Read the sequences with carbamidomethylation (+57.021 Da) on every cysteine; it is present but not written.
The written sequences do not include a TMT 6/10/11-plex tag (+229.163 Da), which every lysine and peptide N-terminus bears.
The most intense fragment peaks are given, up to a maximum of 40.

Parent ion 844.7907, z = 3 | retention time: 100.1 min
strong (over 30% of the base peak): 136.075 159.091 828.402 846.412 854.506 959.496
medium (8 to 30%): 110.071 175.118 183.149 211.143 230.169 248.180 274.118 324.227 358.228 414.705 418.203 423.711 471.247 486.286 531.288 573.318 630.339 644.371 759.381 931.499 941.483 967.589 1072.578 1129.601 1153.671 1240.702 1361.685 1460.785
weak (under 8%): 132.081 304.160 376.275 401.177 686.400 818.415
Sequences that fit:
* QGASGESLLGYSWLPILLNER, probability 99%
Monoisotopic mass: 2531.3587 Da
Error: -3.3 ppm
Explained intensity: 89%
Bonds covered: 18 of 20
Organism: Mus musculus
Neutral mass: 2531.350 Da
Ion assignments: y1 = 175.118, y2 = 304.160, y3 = 418.203, y4 = 531.288, y5 = 644.371, y7 = 854.506, y8 = 967.589, y9 = 1153.671, y10 = 1240.702, y12 = 1460.785, b1 = 358.228, b3 = 486.286, b4 = 573.318, b5 = 630.339, b6 = 759.381, b7 = 846.412, b8 = 959.496, b9 = 1072.578, b10 = 1129.601, y3-NH3 = 401.177, b7-H2O = 828.402, b8-H2O = 941.483, b12-H2O = 1361.685, a7 = 818.415, a8 = 931.499, int. LP-CO = 183.149, int. LP = 211.143, int. SW = 274.118, int. LPI = 324.227, imm Y = 136.075, imm W = 159.091, whole tag = 230.169

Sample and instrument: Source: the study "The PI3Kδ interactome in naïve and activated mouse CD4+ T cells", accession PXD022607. Organism: Mus musculus. Recorded for this sample: material: CD4+ T cell blasts; extract: streptavidin affinity purification; mixed: p110δ-AviTag vs control pull-down, unstimulated vs TCR-stimulated. The digest was prepared with trypsin. The peptide ions were fragmented by HCD; the mass spectrometer was Q Exactive Plus.